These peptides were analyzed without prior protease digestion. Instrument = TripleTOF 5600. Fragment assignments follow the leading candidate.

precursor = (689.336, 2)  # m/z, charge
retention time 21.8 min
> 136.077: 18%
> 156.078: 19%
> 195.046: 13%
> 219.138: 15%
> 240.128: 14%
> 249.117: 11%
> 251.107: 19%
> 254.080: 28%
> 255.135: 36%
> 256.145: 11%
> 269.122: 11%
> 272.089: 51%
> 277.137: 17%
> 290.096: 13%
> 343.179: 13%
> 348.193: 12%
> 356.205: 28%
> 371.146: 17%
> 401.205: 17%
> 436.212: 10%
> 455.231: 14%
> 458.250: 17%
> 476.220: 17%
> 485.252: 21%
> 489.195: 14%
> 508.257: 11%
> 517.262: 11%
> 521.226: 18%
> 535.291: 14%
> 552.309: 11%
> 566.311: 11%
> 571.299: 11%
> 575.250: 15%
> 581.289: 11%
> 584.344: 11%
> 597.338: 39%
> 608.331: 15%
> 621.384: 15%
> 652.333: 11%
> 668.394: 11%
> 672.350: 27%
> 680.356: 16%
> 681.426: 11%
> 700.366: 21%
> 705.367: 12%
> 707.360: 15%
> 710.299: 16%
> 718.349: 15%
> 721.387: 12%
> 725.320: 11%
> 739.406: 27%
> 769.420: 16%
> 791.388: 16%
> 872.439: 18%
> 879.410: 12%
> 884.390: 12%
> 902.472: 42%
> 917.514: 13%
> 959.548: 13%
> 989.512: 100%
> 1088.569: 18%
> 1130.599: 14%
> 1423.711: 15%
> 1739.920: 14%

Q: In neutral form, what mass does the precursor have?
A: The m/z less the proton mass (1.00728), all multiplied by 2, is 1376.657 Da.

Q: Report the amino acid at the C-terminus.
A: Histidine [H].

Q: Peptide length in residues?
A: 14 residues.

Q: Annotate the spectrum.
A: 136.077 [Imm-Y], 156.078 [y1], 272.089 [b3-H2O], 290.096 [b3], 597.338 [y6], 710.299 [b7], 721.387 [y8-H2O], 739.406 [y8], 902.472 [y9], 989.512 [y10], 1088.569 [y11]

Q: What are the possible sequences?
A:
#1 DSSVSYAAGALTVH (99%)

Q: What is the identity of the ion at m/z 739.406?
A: Ion: y8. m/z: 739.406. Corresponds to the last 8 residues (AAGALTVH), charge 1+.